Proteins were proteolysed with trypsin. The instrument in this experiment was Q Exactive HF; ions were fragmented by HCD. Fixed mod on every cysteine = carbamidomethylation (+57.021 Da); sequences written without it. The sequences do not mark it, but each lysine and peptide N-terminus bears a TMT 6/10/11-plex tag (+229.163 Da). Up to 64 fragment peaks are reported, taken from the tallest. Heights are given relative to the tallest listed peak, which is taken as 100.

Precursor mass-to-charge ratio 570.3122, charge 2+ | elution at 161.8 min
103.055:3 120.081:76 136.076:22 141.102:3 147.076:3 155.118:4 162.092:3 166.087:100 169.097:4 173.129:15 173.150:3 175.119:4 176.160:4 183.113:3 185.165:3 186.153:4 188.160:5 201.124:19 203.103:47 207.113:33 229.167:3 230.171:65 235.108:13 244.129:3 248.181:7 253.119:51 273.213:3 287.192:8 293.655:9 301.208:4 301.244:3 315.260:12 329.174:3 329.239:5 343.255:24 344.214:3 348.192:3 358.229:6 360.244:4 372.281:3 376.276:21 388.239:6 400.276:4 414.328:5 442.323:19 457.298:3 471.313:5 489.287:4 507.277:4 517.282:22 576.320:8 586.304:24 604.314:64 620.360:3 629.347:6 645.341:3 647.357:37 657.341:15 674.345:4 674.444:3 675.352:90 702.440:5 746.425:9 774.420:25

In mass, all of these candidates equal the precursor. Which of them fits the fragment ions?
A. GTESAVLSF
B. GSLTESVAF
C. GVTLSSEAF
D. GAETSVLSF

The peptide is GTESAVLSF (A). Matching b and y ions: 8 for A, 2 for B, 2 for C and 6 for D.

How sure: 99%
Interpreted peaks:
166.087 y1
253.119 y2
287.192 b1
388.239 b2
517.282 b3
604.314 b4
675.352 b5
774.420 b6
235.108 y2-H2O
348.192 y3-H2O
586.304 b4-H2O
657.341 b5-H2O
360.244 a2
489.287 a3
576.320 a4
647.357 a5
746.425 a6
173.129 internal LS-CO
183.113 internal LS-H2O
201.124 internal LS
120.081 immonium F
230.171 cleaved tag